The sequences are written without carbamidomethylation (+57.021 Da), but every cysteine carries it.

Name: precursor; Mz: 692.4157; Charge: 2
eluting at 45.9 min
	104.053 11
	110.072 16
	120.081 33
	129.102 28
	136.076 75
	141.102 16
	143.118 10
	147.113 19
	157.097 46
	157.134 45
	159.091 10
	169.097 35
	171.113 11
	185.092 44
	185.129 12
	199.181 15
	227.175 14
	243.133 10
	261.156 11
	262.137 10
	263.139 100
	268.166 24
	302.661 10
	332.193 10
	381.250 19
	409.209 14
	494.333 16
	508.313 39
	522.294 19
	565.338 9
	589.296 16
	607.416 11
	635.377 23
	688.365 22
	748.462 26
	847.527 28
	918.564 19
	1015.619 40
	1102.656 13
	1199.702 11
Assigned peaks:
y1	147.113
y2	262.137
y3	409.209
y4	522.294
y5	635.377
y6	748.462
y7	847.527
y8	918.564
y9	1015.619
y9++	508.313
y10	1102.656
y11	1199.702
b2	185.129
y1-H2O	129.102
a2	157.134
internal PAV	268.166
internal PAVI	381.250
internal PAVII	494.333
internal PSPAVI	565.338
internal PAVIIL	607.416
imm. F	120.081
Best hit: ALPSPAVIILFDK
Confidence in the match: confident, 99%
Mods: none; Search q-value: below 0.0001; Protein: WD40 repeat and fyve domain containing protein (EmuJ_000727500, A0A068Y5A3); Residues: 67-79; Measured neutral mass: 1382.817 Da; Order not shown by the fragments: A1-L2

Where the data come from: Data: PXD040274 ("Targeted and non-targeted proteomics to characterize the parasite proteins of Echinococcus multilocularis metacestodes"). The sample derives from Echinococcus multilocularis. The sample: material: metacestode vesicle tissue; method: nanoLC C18, Q Exactive, data-dependent label-free. Peptides were produced with trypsin as the protease. Peptides were fragmented with HCD.